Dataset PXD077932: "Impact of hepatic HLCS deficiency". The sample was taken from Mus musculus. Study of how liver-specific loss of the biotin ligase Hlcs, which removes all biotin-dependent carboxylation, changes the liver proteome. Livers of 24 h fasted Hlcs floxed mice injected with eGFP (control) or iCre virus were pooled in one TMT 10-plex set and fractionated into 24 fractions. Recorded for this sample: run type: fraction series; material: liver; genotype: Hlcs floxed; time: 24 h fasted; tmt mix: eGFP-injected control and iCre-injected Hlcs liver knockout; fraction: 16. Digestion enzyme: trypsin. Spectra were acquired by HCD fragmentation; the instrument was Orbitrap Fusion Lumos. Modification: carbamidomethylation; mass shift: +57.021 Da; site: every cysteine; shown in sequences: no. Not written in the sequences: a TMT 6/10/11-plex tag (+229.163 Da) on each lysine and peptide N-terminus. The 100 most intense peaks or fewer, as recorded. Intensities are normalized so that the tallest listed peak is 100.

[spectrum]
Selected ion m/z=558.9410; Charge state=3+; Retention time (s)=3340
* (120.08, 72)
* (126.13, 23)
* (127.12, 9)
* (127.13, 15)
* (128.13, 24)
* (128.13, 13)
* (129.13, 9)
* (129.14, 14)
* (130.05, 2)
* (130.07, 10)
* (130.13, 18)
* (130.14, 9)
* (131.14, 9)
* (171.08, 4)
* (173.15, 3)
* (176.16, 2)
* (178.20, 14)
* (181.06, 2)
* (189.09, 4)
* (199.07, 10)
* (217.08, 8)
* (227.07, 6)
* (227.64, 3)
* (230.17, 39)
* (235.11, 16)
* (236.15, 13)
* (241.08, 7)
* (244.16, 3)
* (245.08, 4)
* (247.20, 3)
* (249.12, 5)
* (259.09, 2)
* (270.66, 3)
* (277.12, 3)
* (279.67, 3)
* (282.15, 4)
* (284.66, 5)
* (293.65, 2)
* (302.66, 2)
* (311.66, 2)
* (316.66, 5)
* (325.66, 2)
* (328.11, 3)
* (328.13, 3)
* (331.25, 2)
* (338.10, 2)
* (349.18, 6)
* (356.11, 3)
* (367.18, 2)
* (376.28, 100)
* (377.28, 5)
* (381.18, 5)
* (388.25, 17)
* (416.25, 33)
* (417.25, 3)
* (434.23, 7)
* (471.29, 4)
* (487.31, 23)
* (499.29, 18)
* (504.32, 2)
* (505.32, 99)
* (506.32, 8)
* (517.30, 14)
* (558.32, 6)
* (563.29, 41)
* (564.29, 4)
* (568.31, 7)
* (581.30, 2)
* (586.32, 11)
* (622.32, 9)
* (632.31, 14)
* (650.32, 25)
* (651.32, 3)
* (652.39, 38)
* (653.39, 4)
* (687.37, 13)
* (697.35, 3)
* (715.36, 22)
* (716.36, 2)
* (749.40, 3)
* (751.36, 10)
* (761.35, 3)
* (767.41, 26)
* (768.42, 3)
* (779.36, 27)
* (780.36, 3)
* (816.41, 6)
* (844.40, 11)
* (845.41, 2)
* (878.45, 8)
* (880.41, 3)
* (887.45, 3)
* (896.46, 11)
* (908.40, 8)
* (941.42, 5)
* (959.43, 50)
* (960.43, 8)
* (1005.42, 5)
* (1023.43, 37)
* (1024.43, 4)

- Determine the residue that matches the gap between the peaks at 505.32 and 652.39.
  Difference 147.07, in line with phenylalanine (F) (residue mass 147.07).

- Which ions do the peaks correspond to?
  y1 +K (376.28); y2 +E (505.32); y3 +F (652.39); y4 +D (767.41); y5 +E (896.46); b1 +W (416.25); b2 +M(ox) (563.29); b3 +S (650.32); b4 +E (779.36); b5 +E (908.40); b6 +D (1023.43); y2-18 (487.31); y2-18^2 (244.16); y4-18 (749.40); y5-18 (878.45); b2-64 (499.29); b3-64 (586.32); b3-18 (632.31); b4-64 (715.36); b4-18 (761.35); b5-64 (844.40); b6-64 (959.43); b6-18 (1005.42); a1 (388.25); a3 (622.32); a4 (751.36); a5 (880.41); internal-SE-28 (189.09); internal-SE-18 (199.07); internal-SE (217.08); internal-ED-18 (227.07); internal-EE-18 (241.08); internal-ED (245.08); internal-FE-28 (249.12); internal-EE (259.09); internal-FE (277.12); F immonium (120.08); tag ion (230.17); tag reporter (126.13); tag reporter (127.12); tag reporter (127.13); tag reporter (128.13); tag reporter (128.13); tag reporter (129.13); tag reporter (129.14); tag reporter (130.13); tag reporter (130.14); tag reporter (131.14); y1 isotope (377.28); b1 isotope (417.25); y2 isotope (506.32); b2 isotope (564.29); b3 isotope (651.32); y3 isotope (653.39); b4-64 isotope (716.36); y4 isotope (768.42); b4 isotope (780.36); b5-64 isotope (845.41); b6-64 isotope (960.43); b6 isotope (1024.43)

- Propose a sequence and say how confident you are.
  WM(ox)SEEDFEK
ID confidence: 99%
Competing matches: none

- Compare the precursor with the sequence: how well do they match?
  Computed m/z 558.9410, giving -0.1 ppm error.

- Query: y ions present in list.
  y1, y2, y3, y4 and y5.